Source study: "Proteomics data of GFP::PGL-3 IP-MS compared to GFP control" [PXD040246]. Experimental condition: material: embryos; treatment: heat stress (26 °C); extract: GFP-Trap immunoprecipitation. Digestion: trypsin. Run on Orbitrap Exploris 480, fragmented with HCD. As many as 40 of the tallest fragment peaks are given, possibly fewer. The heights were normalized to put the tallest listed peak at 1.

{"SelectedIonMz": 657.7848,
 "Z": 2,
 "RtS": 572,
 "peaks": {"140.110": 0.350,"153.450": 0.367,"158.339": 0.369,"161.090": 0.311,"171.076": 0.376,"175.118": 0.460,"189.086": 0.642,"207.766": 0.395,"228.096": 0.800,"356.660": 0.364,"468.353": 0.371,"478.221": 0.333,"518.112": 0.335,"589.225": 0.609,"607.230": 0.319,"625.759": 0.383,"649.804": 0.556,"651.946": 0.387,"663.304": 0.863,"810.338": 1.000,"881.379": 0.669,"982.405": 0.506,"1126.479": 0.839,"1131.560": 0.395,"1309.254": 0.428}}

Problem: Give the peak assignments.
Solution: 175.118 = y1 +R; 478.221 = y4 +ESS; 663.304 = y6 +NA; 810.338 = y7 +M[Oxidation]; 881.379 = y8 +A; 1126.479 = y11 +GST; 189.086 = b2 +ST; 171.076 = b2-H2O; 228.096 = b3-H2O; 161.090 = a2

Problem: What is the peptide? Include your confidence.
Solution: STGSTAM[Oxidation]NAESSR
Estimated probability: 99%
Not ruled out: -

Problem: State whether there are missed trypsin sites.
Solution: No missed cleavages.

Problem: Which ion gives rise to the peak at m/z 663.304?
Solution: m/z 663.304 is assigned as y6, that is, the last 6 residues (NAESSR), charge 1+.